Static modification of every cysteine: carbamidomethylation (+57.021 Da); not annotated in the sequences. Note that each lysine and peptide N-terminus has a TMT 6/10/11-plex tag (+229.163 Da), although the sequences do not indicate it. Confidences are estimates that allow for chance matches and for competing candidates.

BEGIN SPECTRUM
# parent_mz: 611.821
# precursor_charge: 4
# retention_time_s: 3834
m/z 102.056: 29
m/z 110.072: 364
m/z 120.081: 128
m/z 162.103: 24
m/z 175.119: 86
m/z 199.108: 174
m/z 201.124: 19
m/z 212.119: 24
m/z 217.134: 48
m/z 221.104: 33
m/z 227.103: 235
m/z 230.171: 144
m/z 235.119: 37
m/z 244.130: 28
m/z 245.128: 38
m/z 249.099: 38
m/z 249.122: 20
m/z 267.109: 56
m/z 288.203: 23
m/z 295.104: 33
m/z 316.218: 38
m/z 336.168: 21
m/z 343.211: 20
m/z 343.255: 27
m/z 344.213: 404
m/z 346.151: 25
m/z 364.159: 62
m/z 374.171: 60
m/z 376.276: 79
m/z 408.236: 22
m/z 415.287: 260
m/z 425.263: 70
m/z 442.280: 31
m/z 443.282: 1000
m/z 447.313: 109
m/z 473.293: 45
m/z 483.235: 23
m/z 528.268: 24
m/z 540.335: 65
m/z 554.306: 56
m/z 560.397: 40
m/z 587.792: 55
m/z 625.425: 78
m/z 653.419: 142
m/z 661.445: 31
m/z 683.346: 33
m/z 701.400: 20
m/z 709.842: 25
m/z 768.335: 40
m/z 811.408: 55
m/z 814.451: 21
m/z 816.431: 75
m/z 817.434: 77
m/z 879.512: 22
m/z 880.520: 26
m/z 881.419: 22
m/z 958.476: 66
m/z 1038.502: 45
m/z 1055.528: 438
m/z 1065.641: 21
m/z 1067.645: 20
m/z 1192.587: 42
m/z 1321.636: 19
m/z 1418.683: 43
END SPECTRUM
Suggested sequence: NVPLPEFPEHPFQEEHLR
ID confidence: 99%
Could also be: none close
Modifications: only the fixed ones; Chemical formula: C110[13C]4H167N28[15N]O31; Monoisotopic mass: 2443.2487 Da; Matched intensity: 85%; Bond coverage: 16 of 17; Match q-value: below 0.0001; Protein match: Insulin-degrading enzyme (Ide, Q9JHR7); Position in protein: 282-299; Species: Mus musculus; Observed mass: 2443.255 Da; Order not shown by the fragments: P5-E6
Fragment ions: 443.282: b2, 1055.528: y8, 344.213: b1, 110.072: Imm-H, 415.287: a2, 227.103: internal PE, 199.108: internal PE-CO, 230.171: tag ion, 653.419: b4, 120.081: Imm-F, 175.119: y1, 625.425: a4, 817.434: b12++, 425.263: y3, 958.476: y7, 540.335: b3, 364.159: internal PEH, 374.171: internal PEF, 554.306: y4, 267.109: internal EH, 811.408: y6, 587.792: y9-H2O++, 217.134: internal FP-CO, 1038.502: y8-NH3, 1418.683: y11, 1192.587: y9, 768.335: internal PFQEEH, 245.128: internal FP, 316.218: a1, 249.099: internal EH-H2O, 235.119: internal HP, 683.346: y5, 102.056: Imm-E, 346.151: internal PEH-H2O, 709.842: y11++, 528.268: y8++, 288.203: y2, 408.236: y3-NH3, 879.512: b6, 1321.636: y10

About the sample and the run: Species sampled: Mus musculus. The sample: material: skeletal muscle. Protease used: trypsin. Acquisition instrument: Q Exactive HF.